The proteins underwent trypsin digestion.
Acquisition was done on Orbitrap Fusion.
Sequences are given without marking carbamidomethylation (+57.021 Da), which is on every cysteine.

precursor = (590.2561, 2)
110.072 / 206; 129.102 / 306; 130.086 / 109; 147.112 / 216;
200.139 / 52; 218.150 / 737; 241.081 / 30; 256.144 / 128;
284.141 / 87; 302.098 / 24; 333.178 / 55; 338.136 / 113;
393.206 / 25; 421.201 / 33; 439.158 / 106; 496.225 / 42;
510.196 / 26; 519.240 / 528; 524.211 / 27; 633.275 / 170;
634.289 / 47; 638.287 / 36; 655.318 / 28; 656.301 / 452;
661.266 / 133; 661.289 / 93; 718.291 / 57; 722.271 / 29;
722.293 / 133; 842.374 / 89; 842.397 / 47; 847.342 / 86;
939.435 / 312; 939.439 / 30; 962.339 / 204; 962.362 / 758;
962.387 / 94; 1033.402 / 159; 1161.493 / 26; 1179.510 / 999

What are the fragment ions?
ion	m/z
y1	147.112
y2	218.150
y3	333.178
y5 2+	284.141
y8	842.397
b3	338.136
b8	847.342
b9	962.362
b10	1033.402
y1-H2O	129.102
y1-NH3	130.086
y2-H2O	200.139
parent	1179.510

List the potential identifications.
YSSTSSFSDAK (prob. 95%)

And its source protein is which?
Nostrin (NOSTRIN, A0A6D2WP38, Pan troglodytes), residues 387 to 397 (other genes whose proteins hold it: 1).

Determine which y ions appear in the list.
y1, y2, y3, y5 and y8.

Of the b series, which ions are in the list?
b3, b8, b9 and b10.

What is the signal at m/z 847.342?
Assignment for m/z 847.342: b8, i.e. the first 8 residues (YSSTSSFS), charge 1+.